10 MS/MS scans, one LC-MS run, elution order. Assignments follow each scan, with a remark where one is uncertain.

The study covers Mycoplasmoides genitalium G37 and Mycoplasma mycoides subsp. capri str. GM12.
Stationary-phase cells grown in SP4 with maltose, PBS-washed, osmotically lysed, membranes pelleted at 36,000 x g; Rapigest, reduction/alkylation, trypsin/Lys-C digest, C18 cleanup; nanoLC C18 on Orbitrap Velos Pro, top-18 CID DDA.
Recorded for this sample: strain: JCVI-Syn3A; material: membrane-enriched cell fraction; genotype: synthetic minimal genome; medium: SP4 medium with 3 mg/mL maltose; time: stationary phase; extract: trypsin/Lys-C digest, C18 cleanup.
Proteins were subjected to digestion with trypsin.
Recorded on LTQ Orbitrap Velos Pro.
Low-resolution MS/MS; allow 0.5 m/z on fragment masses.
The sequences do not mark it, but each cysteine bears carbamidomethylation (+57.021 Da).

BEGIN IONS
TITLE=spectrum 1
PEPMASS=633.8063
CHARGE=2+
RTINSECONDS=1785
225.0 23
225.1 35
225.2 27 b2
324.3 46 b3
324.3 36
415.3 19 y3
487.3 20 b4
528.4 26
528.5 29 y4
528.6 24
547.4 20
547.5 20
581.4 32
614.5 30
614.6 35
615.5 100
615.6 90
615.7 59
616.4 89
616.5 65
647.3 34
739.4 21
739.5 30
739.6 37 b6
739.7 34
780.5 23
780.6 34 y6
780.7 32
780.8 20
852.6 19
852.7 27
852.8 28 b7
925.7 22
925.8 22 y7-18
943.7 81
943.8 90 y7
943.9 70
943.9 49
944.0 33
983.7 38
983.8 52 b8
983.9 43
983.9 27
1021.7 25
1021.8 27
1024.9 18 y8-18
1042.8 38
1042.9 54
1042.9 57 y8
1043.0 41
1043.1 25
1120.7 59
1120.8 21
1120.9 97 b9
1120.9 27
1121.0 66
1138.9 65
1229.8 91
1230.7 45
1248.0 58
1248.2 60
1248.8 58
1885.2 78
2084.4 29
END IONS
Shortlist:
  SHVYHDIMHK 0.90
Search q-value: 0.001
From protein: Dihydrolipoyl dehydrogenase (lpdA, A0AAE2EIN0)
Protein positions: 182-191

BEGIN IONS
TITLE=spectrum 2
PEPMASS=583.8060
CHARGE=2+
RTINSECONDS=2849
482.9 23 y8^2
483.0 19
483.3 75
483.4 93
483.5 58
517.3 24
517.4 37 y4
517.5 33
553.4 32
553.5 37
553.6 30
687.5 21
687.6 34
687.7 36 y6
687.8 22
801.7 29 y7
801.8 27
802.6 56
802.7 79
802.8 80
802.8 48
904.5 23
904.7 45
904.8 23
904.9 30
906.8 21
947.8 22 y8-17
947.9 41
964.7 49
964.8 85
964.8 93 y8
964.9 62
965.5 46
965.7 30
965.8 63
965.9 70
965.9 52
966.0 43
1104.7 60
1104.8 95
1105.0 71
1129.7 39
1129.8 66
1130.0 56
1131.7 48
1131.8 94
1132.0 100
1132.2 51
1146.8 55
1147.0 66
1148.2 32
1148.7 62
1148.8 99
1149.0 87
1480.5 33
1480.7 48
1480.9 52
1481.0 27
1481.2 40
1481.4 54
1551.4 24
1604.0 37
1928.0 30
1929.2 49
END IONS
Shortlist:
  TTYNGIEIQK 0.60
  something else 0.40

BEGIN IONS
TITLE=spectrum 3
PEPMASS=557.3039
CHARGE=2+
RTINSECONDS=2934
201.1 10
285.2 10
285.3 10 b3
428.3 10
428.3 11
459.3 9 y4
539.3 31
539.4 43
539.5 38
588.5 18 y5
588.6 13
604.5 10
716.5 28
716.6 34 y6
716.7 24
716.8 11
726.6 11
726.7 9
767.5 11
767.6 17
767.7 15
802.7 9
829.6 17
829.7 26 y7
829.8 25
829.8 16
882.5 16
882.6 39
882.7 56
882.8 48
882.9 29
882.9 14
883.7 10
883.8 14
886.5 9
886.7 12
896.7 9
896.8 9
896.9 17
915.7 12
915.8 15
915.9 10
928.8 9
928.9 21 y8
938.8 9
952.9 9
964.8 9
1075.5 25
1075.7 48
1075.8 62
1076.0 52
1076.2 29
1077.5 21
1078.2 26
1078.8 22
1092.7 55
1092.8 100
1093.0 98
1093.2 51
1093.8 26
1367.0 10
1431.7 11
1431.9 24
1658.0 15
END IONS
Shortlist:
  ANVLQENGLR 0.70
  something else 0.30

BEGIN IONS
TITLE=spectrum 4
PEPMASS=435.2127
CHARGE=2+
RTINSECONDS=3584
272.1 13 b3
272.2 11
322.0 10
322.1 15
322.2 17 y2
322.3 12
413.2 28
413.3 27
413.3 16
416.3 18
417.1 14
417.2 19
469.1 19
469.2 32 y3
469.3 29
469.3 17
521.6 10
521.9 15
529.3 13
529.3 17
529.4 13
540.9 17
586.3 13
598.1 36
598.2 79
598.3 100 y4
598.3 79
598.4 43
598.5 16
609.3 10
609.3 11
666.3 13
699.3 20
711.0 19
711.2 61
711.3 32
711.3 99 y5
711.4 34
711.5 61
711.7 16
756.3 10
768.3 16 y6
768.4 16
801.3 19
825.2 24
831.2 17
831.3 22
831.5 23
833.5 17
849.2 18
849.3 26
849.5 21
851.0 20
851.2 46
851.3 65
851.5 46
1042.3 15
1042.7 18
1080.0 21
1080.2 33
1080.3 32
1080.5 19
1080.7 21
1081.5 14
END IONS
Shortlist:
  TGLEM(+15.99)FR 0.65
  TGIEM(+15.99)FR 0.20
  something else 0.15

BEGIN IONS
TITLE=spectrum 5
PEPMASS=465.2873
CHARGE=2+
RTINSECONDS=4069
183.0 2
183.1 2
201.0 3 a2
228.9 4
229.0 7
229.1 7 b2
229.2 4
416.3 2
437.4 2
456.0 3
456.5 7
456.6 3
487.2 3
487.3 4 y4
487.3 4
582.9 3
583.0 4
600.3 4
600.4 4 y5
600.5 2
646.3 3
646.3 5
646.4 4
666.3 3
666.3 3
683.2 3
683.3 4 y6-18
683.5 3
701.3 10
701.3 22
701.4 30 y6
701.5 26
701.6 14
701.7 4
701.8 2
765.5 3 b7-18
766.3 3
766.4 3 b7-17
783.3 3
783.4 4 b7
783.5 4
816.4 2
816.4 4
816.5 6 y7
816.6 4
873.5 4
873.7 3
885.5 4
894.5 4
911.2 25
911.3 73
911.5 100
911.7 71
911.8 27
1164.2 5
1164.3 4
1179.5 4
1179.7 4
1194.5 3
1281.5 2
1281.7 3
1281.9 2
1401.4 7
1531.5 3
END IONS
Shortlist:
  LDTLNLIK 0.90
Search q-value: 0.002
From protein: Acetate kinase (ackA, Q6MTX5)
Protein positions: 386-393

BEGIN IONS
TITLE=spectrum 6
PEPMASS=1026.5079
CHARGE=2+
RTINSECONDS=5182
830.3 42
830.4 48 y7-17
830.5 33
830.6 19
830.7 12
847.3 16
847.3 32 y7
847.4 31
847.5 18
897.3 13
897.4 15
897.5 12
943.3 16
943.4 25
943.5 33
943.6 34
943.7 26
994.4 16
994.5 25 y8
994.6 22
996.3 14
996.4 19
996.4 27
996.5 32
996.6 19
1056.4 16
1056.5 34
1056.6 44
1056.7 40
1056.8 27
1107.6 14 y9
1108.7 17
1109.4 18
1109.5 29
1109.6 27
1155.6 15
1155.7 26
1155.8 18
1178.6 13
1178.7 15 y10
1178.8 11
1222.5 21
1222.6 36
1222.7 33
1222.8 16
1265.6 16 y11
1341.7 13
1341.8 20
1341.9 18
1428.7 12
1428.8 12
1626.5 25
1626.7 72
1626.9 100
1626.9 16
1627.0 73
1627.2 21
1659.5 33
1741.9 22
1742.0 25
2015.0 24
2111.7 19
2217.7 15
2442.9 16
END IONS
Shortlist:
  ASSIGDQQSALFGQLCLEK 0.65
  something else 0.35

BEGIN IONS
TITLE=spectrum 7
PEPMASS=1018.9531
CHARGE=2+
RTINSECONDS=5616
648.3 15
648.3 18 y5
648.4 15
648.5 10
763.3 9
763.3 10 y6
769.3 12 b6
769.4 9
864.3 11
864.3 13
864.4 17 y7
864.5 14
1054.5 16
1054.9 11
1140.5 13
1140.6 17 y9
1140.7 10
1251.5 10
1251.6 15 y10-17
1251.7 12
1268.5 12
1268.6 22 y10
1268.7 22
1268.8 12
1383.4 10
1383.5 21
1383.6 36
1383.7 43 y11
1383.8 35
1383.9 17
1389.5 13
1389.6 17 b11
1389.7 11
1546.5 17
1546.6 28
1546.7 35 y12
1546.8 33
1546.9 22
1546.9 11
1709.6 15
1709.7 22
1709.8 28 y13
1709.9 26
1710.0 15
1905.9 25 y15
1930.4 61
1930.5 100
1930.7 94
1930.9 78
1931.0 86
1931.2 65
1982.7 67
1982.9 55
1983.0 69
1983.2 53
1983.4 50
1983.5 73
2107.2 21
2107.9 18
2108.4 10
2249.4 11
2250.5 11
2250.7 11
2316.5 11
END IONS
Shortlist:
  MPVYYDQEFTDLMQEK 0.90
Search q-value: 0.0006
From protein: NADH oxidase (TS59_0297, A0AAE2EHJ7)
Protein positions: 185-200

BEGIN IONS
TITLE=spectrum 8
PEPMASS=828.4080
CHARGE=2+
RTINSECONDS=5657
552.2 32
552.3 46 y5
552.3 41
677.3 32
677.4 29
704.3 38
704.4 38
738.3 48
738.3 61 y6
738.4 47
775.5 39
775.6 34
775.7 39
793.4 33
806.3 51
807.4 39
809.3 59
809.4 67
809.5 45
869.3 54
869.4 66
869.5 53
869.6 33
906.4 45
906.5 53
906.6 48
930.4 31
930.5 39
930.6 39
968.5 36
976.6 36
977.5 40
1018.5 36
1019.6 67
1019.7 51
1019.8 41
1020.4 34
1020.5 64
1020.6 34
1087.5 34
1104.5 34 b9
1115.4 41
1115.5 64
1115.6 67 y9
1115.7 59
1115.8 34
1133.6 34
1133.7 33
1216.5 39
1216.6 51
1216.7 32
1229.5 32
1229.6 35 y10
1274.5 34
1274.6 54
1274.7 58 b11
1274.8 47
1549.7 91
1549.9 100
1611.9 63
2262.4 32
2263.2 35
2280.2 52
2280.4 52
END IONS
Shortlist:
  EIALNDYVWGIEPH 0.40
  something else 0.60

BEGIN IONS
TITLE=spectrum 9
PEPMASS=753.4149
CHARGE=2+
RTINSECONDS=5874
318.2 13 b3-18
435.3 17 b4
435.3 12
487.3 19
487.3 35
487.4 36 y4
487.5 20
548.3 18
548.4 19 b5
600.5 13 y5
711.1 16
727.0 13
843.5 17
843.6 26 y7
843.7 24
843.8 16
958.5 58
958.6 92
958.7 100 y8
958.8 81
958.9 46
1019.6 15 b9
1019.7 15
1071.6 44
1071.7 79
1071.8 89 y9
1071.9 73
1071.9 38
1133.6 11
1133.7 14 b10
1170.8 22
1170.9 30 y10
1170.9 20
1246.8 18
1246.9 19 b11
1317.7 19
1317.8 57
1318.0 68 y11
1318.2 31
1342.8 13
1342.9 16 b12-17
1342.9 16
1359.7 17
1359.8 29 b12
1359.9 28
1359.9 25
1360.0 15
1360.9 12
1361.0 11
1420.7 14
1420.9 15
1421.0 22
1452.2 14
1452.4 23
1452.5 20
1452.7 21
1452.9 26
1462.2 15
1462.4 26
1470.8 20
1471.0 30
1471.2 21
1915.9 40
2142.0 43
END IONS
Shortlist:
  STFVLDN(+0.98)QLNLLK 0.45
  STFVLDNQ(+0.98)LNLLK 0.45
From protein: thioredoxin-dependent peroxiredoxin (TS59_0054, A0AAE2EJN1)
Protein positions: 115-127

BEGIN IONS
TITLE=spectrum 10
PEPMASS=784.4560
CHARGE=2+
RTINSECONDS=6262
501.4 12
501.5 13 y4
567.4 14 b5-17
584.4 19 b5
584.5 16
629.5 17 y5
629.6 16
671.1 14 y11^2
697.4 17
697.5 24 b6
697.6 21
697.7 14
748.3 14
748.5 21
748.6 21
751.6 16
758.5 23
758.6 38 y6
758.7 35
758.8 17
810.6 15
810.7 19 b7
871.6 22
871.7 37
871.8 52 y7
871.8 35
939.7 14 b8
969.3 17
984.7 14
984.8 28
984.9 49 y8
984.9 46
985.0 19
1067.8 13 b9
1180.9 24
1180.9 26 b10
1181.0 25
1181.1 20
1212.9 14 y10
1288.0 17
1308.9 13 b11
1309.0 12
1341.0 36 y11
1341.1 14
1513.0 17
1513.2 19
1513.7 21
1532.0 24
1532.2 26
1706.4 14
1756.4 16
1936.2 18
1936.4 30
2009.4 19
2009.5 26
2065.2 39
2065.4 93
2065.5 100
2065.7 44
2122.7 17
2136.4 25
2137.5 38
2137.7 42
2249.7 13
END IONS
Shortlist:
  NLQDIIIEQLQLK 0.90
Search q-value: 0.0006
From protein: CTP synthase (pyrG, Q6MUA3)
Protein positions: 256-268